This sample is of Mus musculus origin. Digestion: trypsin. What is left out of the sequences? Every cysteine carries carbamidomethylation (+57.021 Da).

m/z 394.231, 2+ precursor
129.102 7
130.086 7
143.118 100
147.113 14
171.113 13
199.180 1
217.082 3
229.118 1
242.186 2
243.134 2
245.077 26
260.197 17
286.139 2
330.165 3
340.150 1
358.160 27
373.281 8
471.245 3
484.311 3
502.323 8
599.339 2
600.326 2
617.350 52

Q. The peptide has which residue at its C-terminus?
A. The residue is lysine (K).

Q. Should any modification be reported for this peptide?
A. None.

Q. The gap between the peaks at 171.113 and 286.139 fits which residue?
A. Gap 115.026: aspartate (D), residue mass 115.027.

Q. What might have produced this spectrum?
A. GLDELLK [confident, 99%]

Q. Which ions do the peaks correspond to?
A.
  129.102 y1-H2O
  130.086 y1-NH3
  143.118 a2
  147.113 y1
  171.113 b2
  217.082 internal-DE-CO
  229.118 internal-LD
  242.186 y2-H2O
  243.134 internal-EL
  245.077 internal-DE
  260.197 y2
  286.139 b3
  340.150 internal-LDE-H2O
  358.160 internal-LDE
  373.281 y3
  471.245 internal-LDEL
  484.311 y4-H2O
  502.323 y4
  599.339 y5-H2O
  600.326 y5-NH3
  617.350 y5

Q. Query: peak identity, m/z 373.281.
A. That peak, m/z 373.281, is y3: the last 3 residues (LLK), charge 1+.

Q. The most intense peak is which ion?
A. Peak m/z 143.118 -> a2: the first 2 residues (GL), charge 1+, minus CO.